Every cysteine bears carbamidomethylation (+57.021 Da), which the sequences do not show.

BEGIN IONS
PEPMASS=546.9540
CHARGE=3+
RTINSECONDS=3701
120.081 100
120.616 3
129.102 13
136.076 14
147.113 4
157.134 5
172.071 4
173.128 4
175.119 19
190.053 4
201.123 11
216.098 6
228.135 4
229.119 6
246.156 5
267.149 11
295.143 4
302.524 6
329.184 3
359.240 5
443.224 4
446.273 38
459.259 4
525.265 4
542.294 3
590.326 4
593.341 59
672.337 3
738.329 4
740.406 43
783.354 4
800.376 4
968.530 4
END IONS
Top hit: TNLNVEEVFFSIGR[Methyl]
Match probability: 0.60
Measured neutral mass: 1637.840 Da
Matched peaks: 120.081 imm F, 173.128 SI-CO internal, 201.123 SI internal, 216.098 b(2), 228.135 NL internal, 229.119 VE internal, 246.156 y(2), 267.149 FF-CO internal, 295.143 FF internal, 329.184 b(3), 359.240 y(3), 443.224 b(4), 446.273 y(4), 525.265 b(5)-NH3, 542.294 b(5), 593.341 y(5), 740.406 y(6), 783.354 b(7)-NH3, 800.376 b(7)

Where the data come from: For digestion, trypsin was used. These spectra were measured on Q Exactive HF.